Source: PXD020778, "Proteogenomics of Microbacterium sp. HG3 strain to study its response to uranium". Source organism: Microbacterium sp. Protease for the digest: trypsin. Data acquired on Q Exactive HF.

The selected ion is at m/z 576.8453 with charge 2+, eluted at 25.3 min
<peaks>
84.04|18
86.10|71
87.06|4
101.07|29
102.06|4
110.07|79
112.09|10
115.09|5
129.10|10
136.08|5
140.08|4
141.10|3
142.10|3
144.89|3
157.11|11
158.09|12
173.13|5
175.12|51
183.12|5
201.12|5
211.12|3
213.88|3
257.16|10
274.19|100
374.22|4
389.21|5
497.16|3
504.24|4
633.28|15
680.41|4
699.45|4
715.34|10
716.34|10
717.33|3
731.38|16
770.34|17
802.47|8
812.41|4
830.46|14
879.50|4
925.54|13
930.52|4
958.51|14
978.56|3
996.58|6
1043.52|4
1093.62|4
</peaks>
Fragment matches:
y1+ 175.12
y2+ 274.19
y6+ 699.45
y8+ 925.54
y9+ 996.58
b6+ 680.41
b8+ 879.50
b9+ 978.56
y1-H2O+ 157.11
y1-NH3+ 158.09
y2-NH3+ 257.16
b2-NH3+ 211.12
immonium E-H2O 84.04
immonium L/I 86.10
immonium Q 101.07
immonium E 102.06
immonium R-NH3 112.09
Proposed sequence: RAPEIIAQVR
Confidence in the match: 0.99
Calculated mass: 1151.6775 Da; Mass error: -1.3 ppm; Bond coverage: 6 of 9; Order taken from the database: P3-E4, A7-Q8